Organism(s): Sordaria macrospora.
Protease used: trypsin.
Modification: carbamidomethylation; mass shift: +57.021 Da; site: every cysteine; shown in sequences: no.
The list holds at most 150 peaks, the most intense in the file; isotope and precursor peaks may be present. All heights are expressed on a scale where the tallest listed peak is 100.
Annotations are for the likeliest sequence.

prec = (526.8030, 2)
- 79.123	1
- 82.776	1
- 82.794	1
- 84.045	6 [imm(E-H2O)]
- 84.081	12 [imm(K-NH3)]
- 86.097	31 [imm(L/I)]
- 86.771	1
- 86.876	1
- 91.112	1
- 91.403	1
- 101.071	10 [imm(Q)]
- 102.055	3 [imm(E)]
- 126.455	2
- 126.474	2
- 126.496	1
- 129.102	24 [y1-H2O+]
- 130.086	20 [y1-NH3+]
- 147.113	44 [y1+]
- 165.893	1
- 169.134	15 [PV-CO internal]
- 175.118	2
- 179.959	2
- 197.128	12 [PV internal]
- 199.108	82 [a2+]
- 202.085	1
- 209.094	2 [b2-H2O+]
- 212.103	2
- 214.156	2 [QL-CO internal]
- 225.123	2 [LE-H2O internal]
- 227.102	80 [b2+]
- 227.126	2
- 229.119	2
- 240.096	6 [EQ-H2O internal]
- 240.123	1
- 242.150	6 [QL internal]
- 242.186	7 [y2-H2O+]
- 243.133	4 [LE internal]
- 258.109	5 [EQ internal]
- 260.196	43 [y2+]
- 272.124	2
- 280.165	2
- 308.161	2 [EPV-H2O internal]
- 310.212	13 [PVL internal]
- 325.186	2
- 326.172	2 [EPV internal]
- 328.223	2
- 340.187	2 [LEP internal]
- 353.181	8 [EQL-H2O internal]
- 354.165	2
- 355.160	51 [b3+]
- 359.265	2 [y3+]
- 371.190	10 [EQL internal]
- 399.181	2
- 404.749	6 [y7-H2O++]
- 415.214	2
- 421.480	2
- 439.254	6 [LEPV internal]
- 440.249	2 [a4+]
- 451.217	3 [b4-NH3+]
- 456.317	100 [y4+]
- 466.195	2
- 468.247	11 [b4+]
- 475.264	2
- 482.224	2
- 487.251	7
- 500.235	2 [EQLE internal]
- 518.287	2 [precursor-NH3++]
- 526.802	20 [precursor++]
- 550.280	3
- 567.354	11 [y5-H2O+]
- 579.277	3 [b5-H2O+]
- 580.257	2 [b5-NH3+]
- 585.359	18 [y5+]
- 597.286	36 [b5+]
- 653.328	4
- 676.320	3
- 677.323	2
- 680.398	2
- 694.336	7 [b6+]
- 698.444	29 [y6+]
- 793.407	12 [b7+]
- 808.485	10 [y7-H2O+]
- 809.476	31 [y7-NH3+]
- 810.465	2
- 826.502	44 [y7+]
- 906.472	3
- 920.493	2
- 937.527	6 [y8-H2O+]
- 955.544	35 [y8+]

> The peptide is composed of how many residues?
Its length is 9 residues.

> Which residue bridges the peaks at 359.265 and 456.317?
Difference 97.052, in line with proline (P) (residue mass 97.053).

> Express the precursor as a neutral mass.
The m/z less the proton mass (1.00728), all multiplied by 2, is 1051.591 Da.

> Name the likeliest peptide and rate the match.
1. PEQLEPVLK, very high

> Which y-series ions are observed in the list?
y1, y2, y3, y4, y5, y6, y7 and y8.

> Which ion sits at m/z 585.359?
m/z 585.359 is labelled y5+, which refers to the last 5 residues (EPVLK), charge 1+.

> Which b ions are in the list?
b2, b3, b4, b5, b6 and b7.

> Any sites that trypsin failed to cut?
No missed sites.